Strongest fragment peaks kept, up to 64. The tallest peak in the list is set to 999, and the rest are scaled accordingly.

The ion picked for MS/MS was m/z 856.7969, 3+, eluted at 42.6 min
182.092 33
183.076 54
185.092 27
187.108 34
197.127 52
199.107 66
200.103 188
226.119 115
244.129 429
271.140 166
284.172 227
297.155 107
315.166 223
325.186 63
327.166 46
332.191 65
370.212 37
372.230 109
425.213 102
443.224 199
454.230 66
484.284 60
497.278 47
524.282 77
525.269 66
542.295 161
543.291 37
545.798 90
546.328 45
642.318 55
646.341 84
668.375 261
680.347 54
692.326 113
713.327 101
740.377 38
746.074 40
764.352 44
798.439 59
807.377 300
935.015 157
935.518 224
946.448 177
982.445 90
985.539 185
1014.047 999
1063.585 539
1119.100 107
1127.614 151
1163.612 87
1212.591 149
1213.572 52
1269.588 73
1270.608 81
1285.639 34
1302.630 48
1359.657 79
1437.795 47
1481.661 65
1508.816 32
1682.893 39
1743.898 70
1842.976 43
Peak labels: internal SV 187.108, internal AQ 200.103, b3-18 226.119, b3 244.129, internal AAQ 271.140, y2 284.172, b4-18 297.155, b4 315.166, b5-18 425.213, b5 443.224, y4 484.284, b6-18 524.282, b6-17 525.269, b6 542.295, y15^2 798.439, y18^2 935.015, y18^2+i 935.518, y19^2 985.539, y20^2 1014.047, y21^2 1063.585, y22-17^2 1119.100, y22^2 1127.614, y13 1437.795, y16 1682.893
Shortlist:
1) TAAAQVGTSVSSAANTSTRPIITVHK	very likely
Modified residues: none
Calculated monoisotopic mass: 2567.3667 Da
Error: +0.8 ppm
Explained intensity: 61%
Cleavages seen: 11 of 25
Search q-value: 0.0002
Protein match: Host cell factor 1 (Hcfc1, Q61191)
Taxon: Mus musculus

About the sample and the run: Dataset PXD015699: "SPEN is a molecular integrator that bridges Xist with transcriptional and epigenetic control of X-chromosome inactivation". The sample is from Mus musculus. Recorded for this sample: material: nuclear extract; extract: GFP-trap immunoprecipitate. Digestion: trypsin. Spectra from Q Exactive HF-X, fragmentation method HCD.